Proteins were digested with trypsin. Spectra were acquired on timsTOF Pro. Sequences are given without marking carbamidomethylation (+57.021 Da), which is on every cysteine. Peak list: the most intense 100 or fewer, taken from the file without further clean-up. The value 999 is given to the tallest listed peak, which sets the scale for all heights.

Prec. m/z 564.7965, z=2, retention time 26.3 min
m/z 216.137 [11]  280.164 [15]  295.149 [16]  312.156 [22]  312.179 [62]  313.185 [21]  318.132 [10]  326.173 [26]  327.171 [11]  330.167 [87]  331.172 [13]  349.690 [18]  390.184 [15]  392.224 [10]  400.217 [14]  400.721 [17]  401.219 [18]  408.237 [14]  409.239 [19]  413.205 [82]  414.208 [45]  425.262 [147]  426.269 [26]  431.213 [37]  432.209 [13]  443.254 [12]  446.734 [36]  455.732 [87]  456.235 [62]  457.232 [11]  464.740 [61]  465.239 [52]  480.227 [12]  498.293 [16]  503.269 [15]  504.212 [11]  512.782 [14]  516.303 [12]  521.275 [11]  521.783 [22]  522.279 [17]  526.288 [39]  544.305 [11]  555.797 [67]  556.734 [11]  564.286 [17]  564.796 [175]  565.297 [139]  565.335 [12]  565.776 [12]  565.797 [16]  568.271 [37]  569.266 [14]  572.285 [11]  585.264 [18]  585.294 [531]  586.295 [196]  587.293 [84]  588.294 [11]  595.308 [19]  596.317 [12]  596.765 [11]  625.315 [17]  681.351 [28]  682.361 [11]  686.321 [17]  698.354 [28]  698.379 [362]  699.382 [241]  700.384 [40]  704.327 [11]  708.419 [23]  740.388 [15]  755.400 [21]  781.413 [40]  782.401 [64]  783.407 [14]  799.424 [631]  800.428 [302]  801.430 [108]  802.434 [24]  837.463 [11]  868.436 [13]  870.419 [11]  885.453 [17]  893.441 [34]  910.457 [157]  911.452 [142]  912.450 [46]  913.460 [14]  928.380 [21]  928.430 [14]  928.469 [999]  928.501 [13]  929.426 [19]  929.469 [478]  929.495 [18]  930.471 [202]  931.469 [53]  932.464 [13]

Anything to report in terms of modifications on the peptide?
No modifications to list.

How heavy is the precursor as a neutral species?
Taking the proton mass 1.00728 off the m/z and then multiplying by 2 gives 1127.578 Da.

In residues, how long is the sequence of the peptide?
Number of residues: 9.

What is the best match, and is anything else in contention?
SIETICIHR (confident)

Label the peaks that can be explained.
312.179 -> y2, 425.262 -> y3, 585.294 -> y4, 698.379 -> y5, 349.690 -> y5 2+, 799.424 -> y6, 400.217 -> y6 2+, 928.469 -> y7, 464.740 -> y7 2+, 521.275 -> y8 2+, 330.167 -> b3, 431.213 -> b4, 544.305 -> b5, 704.327 -> b6, 295.149 -> y2-NH3, 408.237 -> y3-NH3, 568.271 -> y4-NH3, 681.351 -> y5-NH3, 781.413 -> y6-H2O, 782.401 -> y6-NH3, 910.457 -> y7-H2O, 455.732 -> y7-H2O 2+, 312.156 -> b3-H2O, 413.205 -> b4-H2O, 526.288 -> b5-H2O, 686.321 -> b6-H2O, 516.303 -> a5, 555.797 -> p-H2O 2+, 564.796 -> p 2+, 504.212 -> internal ETIC, 313.185 -> y2 13C, 331.172 -> b3 13C, 414.208 -> b4-H2O 13C, 426.269 -> y3 13C, 456.235 -> y7-H2O 2+ 13C, 465.239 -> y7 2+ 13C, 565.297 -> p 2+ 13C, 565.797 -> p 2+ 13C2, 586.295 -> y4 13C, 587.293 -> y4 13C2, 588.294 -> y4 13C3, 682.361 -> y5-NH3 13C, 699.382 -> y5 13C, 700.384 -> y5 13C2, 783.407 -> y6-NH3 13C, 800.428 -> y6 13C, 801.430 -> y6 13C2, 802.434 -> y6 13C3, 911.452 -> y7-H2O 13C, 912.450 -> y7-H2O 13C2, 913.460 -> y7-H2O 13C3, 929.469 -> y7 13C, 930.471 -> y7 13C2, 931.469 -> y7 13C3